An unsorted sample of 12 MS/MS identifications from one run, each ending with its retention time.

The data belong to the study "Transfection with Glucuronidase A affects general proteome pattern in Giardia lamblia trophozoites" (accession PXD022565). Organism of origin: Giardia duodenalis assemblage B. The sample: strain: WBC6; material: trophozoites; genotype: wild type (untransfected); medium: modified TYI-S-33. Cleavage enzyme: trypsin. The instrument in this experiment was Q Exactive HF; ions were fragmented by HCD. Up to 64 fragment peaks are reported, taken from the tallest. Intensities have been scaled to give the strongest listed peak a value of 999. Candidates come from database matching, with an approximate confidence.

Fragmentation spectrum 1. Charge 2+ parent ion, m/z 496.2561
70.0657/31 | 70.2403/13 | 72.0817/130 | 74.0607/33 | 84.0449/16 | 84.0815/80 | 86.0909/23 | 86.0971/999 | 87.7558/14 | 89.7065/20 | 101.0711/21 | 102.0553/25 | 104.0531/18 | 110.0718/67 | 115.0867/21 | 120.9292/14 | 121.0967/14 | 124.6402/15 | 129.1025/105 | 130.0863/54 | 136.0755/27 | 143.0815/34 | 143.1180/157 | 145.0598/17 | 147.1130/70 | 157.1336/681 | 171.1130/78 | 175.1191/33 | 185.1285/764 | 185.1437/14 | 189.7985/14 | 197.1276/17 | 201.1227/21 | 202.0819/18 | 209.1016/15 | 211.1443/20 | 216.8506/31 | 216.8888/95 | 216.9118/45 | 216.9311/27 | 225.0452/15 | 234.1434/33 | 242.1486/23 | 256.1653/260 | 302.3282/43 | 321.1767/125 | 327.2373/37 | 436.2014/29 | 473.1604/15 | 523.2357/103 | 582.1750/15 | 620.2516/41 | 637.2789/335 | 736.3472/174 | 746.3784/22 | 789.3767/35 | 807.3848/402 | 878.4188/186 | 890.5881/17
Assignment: LAAVNSDSSK
Certainty: near certain, 99%
Interpreted peaks:
147.1130	y1
234.1434	y2
321.1767	y3
436.2014	y4
523.2357	y5
637.2789	y6
736.3472	y7
807.3848	y8
878.4188	y9
185.1285	b2
256.1653	b3
129.1025	y1-H2O
130.0863	y1-NH3
620.2516	y6-NH3
789.3767	y8-H2O
157.1336	a2
115.0867	int AA-CO
143.0815	int AA
143.1180	int AV-CO
171.1130	int AV
202.0819	int NS
242.1486	int AAV
72.0817	V immonium
84.0815	K-NH3 immonium
86.0971	L/I immonium
tR = 13.1 min

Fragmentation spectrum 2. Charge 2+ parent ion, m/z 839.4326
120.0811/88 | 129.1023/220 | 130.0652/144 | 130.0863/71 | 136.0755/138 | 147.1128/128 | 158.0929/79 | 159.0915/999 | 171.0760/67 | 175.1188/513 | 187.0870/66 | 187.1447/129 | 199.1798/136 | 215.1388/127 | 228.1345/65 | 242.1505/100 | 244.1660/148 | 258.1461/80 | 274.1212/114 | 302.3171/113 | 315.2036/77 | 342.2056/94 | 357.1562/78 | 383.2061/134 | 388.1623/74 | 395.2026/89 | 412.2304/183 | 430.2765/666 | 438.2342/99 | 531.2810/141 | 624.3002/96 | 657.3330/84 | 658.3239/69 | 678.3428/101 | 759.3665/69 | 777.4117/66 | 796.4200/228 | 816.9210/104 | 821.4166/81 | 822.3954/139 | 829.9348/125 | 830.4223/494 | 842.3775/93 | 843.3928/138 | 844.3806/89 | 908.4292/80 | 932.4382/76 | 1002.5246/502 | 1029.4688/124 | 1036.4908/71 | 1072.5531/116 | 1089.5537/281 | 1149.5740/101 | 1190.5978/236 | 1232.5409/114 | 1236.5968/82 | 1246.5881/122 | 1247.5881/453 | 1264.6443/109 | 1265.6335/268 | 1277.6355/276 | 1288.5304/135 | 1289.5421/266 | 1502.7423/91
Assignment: LTWSTSPQVFSEAPK
Certainty: very likely, 90%
Interpreted peaks:
147.1128	y1
244.1660	y2
315.2036	y3
531.2810	y5
678.3428	y6
777.4117	y7
1002.5246	y9
1089.5537	y10
1190.5978	y11
1277.6355	y12
215.1388	b2
129.1023	y1-H2O
130.0863	y1-NH3
383.2061	b3-H2O
658.3239	b6-H2O
187.1447	a2
830.4223	prec-H2O^2
120.0811	F immonium
159.0915	W immonium
tR = 40.9 min

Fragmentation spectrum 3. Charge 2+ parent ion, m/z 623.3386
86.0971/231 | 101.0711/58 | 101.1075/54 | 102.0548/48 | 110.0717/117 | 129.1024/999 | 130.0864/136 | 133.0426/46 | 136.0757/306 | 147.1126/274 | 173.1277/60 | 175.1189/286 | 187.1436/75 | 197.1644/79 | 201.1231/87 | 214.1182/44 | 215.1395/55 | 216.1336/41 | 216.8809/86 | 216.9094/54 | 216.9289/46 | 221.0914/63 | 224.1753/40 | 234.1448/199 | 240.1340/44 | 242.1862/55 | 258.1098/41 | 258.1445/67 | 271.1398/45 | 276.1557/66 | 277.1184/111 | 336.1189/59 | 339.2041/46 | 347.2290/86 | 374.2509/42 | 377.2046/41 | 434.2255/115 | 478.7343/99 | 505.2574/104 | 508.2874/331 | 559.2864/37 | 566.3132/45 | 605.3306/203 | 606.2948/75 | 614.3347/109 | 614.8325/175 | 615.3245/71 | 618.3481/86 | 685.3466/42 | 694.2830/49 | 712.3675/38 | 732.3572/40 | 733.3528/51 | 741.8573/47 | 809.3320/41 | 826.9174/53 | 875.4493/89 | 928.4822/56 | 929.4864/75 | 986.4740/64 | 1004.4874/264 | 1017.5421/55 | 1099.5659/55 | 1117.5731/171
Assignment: KLEEQLAGTEK
Certainty: near certain, 99%
Interpreted peaks:
147.1126	y1
276.1557	y2
377.2046	y3
434.2255	y4
505.2574	y5
618.3481	y6
875.4493	y8
1004.4874	y9
1117.5731	y10
559.2864	y10^2
242.1862	b2
1099.5659	b10
129.1024	y1-H2O
130.0864	y1-NH3
258.1445	y2-H2O
986.4740	y9-H2O
224.1753	b2-H2O
101.1075	a1
614.3347	prec-H2O^2
614.8325	prec-NH3^2
86.0971	L/I immonium
101.0711	Q immonium
102.0548	E immonium
tR = 17.0 min

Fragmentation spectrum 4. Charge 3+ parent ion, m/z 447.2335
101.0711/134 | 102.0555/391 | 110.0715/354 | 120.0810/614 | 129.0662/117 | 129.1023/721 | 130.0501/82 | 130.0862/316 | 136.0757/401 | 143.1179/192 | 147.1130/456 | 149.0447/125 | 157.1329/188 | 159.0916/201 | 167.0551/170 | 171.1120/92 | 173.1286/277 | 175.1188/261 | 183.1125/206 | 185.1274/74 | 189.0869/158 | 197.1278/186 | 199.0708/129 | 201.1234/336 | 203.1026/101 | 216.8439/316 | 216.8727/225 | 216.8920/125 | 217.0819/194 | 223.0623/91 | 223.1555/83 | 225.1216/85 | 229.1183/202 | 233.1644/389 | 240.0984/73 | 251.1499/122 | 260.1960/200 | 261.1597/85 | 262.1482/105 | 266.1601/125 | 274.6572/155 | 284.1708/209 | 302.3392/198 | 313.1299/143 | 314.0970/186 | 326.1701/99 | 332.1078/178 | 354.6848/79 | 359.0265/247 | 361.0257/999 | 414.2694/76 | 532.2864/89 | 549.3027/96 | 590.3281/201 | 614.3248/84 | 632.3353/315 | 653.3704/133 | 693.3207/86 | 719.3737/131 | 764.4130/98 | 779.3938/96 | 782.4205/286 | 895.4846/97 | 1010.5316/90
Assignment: LDTDIEQQIHK
Certainty: near certain, 99%
Interpreted peaks:
147.1130	y1
284.1708	y2
653.3704	y5
782.4205	y6
895.4846	y7
1010.5316	y8
229.1183	b2
129.1023	y1-H2O
130.0862	y1-NH3
266.1601	y2-H2O
764.4130	y6-H2O
201.1234	a2
101.0711	Q immonium
102.0555	E immonium
110.0715	H immonium
tR = 26.1 min

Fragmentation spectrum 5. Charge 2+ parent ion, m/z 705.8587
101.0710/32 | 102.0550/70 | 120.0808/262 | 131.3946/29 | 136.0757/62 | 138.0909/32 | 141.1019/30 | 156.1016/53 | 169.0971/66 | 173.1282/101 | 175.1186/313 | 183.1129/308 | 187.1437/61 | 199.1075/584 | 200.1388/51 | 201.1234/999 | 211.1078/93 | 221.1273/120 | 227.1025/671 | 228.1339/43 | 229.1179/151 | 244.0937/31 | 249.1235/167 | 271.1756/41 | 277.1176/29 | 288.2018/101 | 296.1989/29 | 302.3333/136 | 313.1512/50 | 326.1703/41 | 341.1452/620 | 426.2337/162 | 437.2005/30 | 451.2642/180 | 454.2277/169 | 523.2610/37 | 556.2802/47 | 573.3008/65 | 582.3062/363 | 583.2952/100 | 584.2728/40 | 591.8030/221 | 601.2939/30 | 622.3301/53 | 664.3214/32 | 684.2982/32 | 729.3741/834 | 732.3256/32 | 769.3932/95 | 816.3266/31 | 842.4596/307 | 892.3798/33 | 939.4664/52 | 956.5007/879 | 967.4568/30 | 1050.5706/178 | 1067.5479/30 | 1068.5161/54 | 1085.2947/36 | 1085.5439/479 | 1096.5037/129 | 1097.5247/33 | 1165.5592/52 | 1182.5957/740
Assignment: EVPENLFMYLR
Certainty: near certain, 99%
Interpreted peaks:
175.1186	y1
288.2018	y2
451.2642	y3
582.3062	y4
729.3741	y5
842.4596	y6
956.5007	y7
1085.5439	y8
1182.5957	y9
591.8030	y9^2
229.1179	b2
326.1703	b3
271.1756	y2-NH3
939.4664	y7-NH3
1068.5161	y8-NH3
1165.5592	y9-NH3
211.1078	b2-H2O
437.2005	b4-H2O
102.0550	a1
201.1234	a2
199.1075	int PE-CO
200.1388	int NL-CO
227.1025	int PE
228.1339	int NL
244.0937	int EN
341.1452	int PEN
454.2277	int PENL
601.2939	int PENLF
120.0808	F immonium
136.0757	Y immonium
Probably mixed in: TFLPAIFVGYQR/2 at m/z 706.39, with b2 249.1235, y4 523.2610, y5 622.3301, y6 769.3932, y9 1050.5706
tR = 52.5 min

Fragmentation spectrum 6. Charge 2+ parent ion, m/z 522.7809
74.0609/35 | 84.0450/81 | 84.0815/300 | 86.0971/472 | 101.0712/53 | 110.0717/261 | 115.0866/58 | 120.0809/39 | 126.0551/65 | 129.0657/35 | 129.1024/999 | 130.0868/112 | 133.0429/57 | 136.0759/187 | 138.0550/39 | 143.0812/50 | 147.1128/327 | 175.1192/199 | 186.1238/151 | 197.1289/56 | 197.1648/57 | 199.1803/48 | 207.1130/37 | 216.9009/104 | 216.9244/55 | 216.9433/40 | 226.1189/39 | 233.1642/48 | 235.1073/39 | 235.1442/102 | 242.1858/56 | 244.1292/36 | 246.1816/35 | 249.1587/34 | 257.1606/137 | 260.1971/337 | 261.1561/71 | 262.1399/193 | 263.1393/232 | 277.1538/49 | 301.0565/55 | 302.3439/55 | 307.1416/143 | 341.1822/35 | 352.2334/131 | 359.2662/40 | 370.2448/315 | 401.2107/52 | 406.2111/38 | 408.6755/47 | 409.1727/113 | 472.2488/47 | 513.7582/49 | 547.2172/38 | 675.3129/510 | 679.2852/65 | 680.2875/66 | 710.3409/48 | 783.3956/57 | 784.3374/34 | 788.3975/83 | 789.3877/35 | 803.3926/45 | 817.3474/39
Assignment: AGKLPGDVC[+57.0215]K
Certainty: near certain, 99%
Interpreted peaks:
147.1128	y1
307.1416	y2
406.2111	y3
675.3129	y6
788.3975	y7
129.0657	b2
257.1606	b3
370.2448	b4
129.1024	y1-H2O
130.0868	y1-NH3
352.2334	b4-H2O
101.0712	a2
84.0815	K-NH3 immonium
86.0971	L/I immonium
133.0429	C(cam) immonium
tR = 15.5 min

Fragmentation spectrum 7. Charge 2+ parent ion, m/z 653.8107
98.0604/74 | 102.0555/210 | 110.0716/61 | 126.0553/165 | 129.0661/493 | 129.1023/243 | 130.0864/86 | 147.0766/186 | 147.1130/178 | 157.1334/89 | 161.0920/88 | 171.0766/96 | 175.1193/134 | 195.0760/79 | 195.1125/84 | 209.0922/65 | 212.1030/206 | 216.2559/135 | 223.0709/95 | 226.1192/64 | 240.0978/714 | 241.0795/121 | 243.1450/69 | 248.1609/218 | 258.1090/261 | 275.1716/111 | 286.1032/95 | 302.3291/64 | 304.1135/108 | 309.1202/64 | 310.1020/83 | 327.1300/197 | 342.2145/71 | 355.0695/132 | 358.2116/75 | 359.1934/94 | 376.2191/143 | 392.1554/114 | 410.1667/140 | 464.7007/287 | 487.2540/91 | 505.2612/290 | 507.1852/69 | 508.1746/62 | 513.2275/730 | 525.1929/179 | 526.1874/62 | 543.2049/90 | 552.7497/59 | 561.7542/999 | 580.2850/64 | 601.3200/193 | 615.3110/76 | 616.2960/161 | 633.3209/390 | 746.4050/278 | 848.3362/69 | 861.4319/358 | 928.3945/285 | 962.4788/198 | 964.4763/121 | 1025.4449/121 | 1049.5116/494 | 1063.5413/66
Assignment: EQSTDIQEQTK
Certainty: near certain, 99%
Interpreted peaks:
147.1130	y1
248.1609	y2
376.2191	y3
505.2612	y4
633.3209	y5
746.4050	y6
861.4319	y7
962.4788	y8
1049.5116	y9
258.1090	b2
129.1023	y1-H2O
130.0864	y1-NH3
358.2116	y3-H2O
359.1934	y3-NH3
487.2540	y4-H2O
615.3110	y5-H2O
616.2960	y5-NH3
580.2850	y10-H2O^2
240.0978	b2-H2O
241.0795	b2-NH3
327.1300	b3-H2O
543.2049	b5-H2O
102.0555	a1
286.1032	int STD-H2O
304.1135	int STD
tR = 13.6 min

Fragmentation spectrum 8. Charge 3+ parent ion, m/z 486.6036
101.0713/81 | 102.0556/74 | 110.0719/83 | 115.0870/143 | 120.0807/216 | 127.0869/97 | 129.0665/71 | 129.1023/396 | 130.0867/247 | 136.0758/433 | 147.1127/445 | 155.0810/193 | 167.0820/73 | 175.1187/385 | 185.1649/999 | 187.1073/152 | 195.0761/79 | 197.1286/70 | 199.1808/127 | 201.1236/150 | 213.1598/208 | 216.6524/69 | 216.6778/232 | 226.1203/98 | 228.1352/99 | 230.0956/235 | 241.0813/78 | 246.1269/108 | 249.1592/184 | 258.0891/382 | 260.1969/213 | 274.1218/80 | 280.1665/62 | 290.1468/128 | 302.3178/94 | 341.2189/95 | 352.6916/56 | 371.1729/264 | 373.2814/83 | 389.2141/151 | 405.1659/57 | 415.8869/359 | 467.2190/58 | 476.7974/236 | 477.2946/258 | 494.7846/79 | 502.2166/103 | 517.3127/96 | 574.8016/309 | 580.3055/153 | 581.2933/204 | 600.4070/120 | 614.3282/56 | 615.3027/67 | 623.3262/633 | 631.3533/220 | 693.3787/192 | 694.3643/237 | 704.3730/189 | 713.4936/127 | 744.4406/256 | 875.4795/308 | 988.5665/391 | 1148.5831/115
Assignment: VIPC[+57.0215]LMLNKVDR
Certainty: near certain, 99%
Interpreted peaks:
175.1187	y1
290.1468	y2
389.2141	y3
517.3127	y4
631.3533	y5
744.4406	y6
875.4795	y7
988.5665	y8
494.7846	y8^2
1148.5831	y9
574.8016	y9^2
623.3262	y10^2
415.8869	y10^3
213.1598	b2
614.3282	y5-NH3
185.1649	a2
371.1729	int IPC[+57.0215]
405.1659	int C[+57.0215]LM
502.2166	int PC[+57.0215]LM
615.3027	int PC[+57.0215]LML
tR = 36.9 min

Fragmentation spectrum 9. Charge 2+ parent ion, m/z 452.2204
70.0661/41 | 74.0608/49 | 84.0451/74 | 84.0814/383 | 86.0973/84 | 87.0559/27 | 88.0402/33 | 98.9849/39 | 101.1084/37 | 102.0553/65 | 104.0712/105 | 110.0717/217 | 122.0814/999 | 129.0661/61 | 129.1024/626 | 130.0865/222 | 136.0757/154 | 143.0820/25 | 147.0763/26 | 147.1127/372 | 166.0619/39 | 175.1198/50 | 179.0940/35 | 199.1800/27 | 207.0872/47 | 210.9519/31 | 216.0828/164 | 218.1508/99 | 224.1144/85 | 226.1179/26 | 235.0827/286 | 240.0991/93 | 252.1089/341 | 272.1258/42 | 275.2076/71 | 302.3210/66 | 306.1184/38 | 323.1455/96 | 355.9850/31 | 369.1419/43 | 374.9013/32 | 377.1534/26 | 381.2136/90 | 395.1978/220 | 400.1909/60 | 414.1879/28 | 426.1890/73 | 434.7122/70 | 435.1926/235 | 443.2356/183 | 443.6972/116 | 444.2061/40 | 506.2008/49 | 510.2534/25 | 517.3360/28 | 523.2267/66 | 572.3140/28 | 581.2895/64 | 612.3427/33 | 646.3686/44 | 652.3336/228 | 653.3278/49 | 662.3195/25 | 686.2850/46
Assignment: NHAAEYAK
Certainty: near certain, 99%
Interpreted peaks:
147.1127	y1
218.1508	y2
381.2136	y3
510.2534	y4
581.2895	y5
652.3336	y6
395.1978	y7^2
252.1089	b2
323.1455	b3
523.2267	b5
686.2850	b6
129.1024	y1-H2O
130.0865	y1-NH3
235.0827	b2-NH3
306.1184	b3-NH3
377.1534	b4-NH3
506.2008	b5-NH3
87.0559	a1
224.1144	a2
272.1258	int AAE
84.0451	E-H2O immonium
84.0814	K-NH3 immonium
101.1084	K immonium
102.0553	E immonium
110.0717	H immonium
136.0757	Y immonium
tR = 11.1 min

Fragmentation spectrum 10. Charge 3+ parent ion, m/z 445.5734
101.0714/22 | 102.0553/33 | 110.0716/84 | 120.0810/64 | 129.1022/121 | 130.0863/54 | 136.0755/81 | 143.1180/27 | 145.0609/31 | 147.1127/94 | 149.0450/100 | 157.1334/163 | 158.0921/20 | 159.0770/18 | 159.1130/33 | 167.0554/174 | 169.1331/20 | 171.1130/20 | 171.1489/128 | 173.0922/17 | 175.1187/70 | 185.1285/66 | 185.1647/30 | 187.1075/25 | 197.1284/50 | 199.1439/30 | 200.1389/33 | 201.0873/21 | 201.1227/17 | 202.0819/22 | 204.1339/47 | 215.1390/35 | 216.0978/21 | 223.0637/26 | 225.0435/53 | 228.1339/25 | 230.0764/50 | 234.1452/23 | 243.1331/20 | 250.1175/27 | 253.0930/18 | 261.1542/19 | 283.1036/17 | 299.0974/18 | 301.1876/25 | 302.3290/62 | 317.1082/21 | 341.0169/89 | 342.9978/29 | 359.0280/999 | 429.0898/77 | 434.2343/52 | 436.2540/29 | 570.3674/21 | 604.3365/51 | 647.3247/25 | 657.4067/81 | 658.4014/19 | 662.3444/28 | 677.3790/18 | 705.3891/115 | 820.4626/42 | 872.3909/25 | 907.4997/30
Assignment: VVDNSYSLRPGK
Certainty: near certain, 99%
Interpreted peaks:
147.1127	y1
204.1339	y2
301.1876	y3
570.3674	y5
657.4067	y6
820.4626	y7
907.4997	y8
199.1439	b2
129.1022	y1-H2O
130.0863	y1-NH3
187.1075	y2-NH3
171.1489	a2
136.0755	Y immonium
tR = 19.8 min

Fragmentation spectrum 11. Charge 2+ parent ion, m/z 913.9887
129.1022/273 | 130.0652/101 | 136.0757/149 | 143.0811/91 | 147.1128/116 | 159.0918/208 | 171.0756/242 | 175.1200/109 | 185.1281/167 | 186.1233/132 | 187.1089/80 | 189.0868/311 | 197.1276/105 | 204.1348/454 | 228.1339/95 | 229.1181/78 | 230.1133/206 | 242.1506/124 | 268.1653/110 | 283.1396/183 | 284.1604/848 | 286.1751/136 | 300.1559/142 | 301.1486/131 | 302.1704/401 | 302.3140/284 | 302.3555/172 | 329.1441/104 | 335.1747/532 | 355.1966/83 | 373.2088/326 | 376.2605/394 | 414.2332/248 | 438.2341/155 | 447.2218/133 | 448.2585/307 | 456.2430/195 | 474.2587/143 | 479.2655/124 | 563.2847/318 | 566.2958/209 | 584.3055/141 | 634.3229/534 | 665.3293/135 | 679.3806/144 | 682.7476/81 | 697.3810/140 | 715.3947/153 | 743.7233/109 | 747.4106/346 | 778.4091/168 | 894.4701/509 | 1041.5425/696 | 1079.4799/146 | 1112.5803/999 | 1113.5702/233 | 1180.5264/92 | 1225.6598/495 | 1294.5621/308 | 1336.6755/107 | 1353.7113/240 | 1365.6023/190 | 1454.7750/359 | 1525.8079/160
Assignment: STLATQLAFFLADIMGK
Certainty: near certain, 99%
Interpreted peaks:
147.1128	y1
204.1348	y2
335.1747	y3
448.2585	y4
563.2847	y5
634.3229	y6
747.4106	y7
894.4701	y8
1041.5425	y9
1112.5803	y10
1225.6598	y11
1353.7113	y12
1454.7750	y13
1525.8079	y14
189.0868	b2
302.1704	b3
373.2088	b4
474.2587	b5
715.3947	b7
129.1022	y1-H2O
186.1233	y2-H2O
187.1089	y2-NH3
171.0756	b2-H2O
284.1604	b3-H2O
355.1966	b4-H2O
456.2430	b5-H2O
584.3055	b6-H2O
697.3810	b7-H2O
185.1281	int LA
229.1181	int DI
230.1133	int TQ
242.1506	int QL
268.1653	int TLA-H2O
283.1396	int ATQ-H2O
286.1751	int TLA
300.1559	int LAD
301.1486	int ATQ
414.2332	int LATQ
447.2218	int FLAD
479.2655	int LAFF
tR = 71.0 min

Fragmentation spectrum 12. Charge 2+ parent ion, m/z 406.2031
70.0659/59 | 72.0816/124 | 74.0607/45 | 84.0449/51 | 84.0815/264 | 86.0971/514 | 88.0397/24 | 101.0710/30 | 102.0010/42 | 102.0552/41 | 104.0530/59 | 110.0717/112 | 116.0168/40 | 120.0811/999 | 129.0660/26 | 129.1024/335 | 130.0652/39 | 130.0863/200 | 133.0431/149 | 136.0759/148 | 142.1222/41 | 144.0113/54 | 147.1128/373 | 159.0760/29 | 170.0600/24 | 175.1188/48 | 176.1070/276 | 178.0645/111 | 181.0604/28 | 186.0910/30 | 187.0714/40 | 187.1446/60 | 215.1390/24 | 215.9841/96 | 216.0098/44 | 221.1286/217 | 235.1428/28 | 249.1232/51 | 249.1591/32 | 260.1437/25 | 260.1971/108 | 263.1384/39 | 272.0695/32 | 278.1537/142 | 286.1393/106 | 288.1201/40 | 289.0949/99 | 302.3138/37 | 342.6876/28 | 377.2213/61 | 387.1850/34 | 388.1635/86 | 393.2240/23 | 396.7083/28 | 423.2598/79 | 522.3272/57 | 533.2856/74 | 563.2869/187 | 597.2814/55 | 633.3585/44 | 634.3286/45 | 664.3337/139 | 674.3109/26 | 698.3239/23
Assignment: FTGEVMK
Certainty: near certain, 99%
Interpreted peaks:
147.1128	y1
278.1537	y2
377.2213	y3
563.2869	y5
664.3337	y6
249.1232	b2
129.1024	y1-H2O
130.0863	y1-NH3
260.1437	y2-H2O
221.1286	a2
286.1393	int GEV
288.1201	int TGE
387.1850	int TGEV
72.0816	V immonium
74.0607	T immonium
84.0449	E-H2O immonium
84.0815	K-NH3 immonium
102.0552	E immonium
104.0530	M immonium
120.0811	F immonium
tR = 18.5 min